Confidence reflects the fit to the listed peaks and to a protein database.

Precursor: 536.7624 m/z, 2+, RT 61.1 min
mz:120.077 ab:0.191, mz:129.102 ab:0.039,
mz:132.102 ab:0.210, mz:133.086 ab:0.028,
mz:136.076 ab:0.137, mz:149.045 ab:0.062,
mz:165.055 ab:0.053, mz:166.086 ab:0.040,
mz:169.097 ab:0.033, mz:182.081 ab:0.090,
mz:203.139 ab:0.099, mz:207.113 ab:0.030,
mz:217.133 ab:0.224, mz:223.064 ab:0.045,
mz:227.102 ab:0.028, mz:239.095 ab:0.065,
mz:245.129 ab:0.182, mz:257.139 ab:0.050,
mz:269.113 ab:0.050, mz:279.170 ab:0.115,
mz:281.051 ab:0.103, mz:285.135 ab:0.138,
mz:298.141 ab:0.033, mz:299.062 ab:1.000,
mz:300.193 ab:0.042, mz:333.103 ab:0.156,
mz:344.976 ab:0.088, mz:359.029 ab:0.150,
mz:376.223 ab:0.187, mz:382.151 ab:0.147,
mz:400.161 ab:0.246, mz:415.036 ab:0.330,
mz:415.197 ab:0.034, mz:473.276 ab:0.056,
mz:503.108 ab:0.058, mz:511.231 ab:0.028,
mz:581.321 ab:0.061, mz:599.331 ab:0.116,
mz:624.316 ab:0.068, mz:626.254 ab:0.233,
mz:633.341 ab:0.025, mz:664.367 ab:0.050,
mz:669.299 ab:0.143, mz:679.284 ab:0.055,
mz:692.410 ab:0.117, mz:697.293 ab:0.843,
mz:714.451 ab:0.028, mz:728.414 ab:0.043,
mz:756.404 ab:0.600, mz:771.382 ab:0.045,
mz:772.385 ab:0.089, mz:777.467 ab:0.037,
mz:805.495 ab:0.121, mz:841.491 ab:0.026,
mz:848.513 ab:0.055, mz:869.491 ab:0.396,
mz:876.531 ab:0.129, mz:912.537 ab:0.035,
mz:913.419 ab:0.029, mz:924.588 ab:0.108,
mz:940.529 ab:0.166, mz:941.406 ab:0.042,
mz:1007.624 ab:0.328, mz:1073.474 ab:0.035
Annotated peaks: 132.10 -> y1 | 279.17 -> y2 | 376.22 -> y3 | 285.14 -> b2 | 400.16 -> b3 | 626.25 -> b5 | 697.29 -> b6 | 941.41 -> b8 | 382.15 -> b3-H2O | 679.28 -> b6-H2O | 257.14 -> a2 | 669.30 -> a6 | 913.42 -> a8 | 298.14 -> internal PEA
Candidate: HFDPEAPFL
Reliability: near certain, 99%
Competing matches: -
Modified residues: none
Intensity explained: 29%
Backbone bonds with an ion: 6 of 8
Protein: Alpha-mannosidase 2x (MAN2A2, P49641)
Protein positions: 615-623
Protein's organism: Homo sapiens
Precursor neutral mass: 1071.510 Da
Order not fixed by the main ion series: H1-F2, P4-E5

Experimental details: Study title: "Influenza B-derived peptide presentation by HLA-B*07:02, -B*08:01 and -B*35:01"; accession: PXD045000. The sample material stems from Homo sapiens. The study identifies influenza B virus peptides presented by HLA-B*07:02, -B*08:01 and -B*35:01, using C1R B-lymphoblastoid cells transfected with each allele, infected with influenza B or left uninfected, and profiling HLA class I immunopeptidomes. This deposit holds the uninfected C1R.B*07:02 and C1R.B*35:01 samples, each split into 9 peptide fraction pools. Sample details: strain: C1R.B*35:01; material: B-lymphoblastoid cells; genotype: transfected with HLA-B*35:01; treatment: uninfected; extract: HLA class I peptides immunopurified with W6/32 antibody; fraction: pool 9. These are peptides measured without any protease digest. Instrument of acquisition: Q Exactive.